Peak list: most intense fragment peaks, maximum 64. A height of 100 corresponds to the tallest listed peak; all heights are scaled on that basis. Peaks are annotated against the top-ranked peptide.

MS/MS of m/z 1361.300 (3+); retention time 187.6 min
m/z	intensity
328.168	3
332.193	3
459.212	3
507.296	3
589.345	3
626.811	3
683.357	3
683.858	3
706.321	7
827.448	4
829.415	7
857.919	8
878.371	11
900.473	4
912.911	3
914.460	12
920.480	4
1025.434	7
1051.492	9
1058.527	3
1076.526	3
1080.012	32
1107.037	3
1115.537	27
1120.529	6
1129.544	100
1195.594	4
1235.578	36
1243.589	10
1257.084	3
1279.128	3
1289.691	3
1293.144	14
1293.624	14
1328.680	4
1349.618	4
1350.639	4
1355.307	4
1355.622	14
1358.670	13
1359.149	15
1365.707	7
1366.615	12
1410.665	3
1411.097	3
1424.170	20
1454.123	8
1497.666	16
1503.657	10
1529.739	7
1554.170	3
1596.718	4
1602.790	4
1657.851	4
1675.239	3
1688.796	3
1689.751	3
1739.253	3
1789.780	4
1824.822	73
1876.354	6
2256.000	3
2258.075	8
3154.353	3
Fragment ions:
y3	332.193
y6	706.321
y8	878.371
y9	1025.434
y11	1235.578
y12	1366.615
y13	1497.666
y14	1596.718
y16	1824.822
y16 2+	912.911
b5	589.345
b7	827.448
b10	1058.527
b11	1195.594
b12 2+	626.811
b13	1365.707
b13 2+	683.357
b15 2+	829.415
b16 2+	857.919
b17 2+	914.460
b19 2+	1051.492
b20 2+	1080.012
b21	2258.075
b21 2+	1129.544
b23 2+	1243.589
b24 2+	1293.144
b26 2+	1424.170
b29 2+	1602.790
b31 2+	1688.796
y10-H2O	1120.529
y27-H2O 2+	1503.657
b25-H2O 2+	1349.618
precursor-H2O 3+	1355.307
precursor-NH3 3+	1355.622
internal-VPM	328.168
internal-PMVM	459.212
b13 2+ isotope	683.858
Proposed peptides:
  TRAFITHSGSHGIYEGIC(cam)NGVPMVMMPLFGDQMDNAK	99%
Mods: carbamidomethylation on C18
Molecular formula: C176H273N49O53S5
Matched intensity: 75%
Backbone bonds with an ion: 20 of 36
Observed mass: 4080.878 Da

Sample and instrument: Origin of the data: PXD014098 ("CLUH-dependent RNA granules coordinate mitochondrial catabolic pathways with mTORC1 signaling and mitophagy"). Organism(s): Mus musculus. Recorded for this sample: material: primary hepatocytes; genotype: liver-specific Cluh knockout. The digesting enzyme was trypsin. Spectra from Q Exactive, fragmentation method HCD.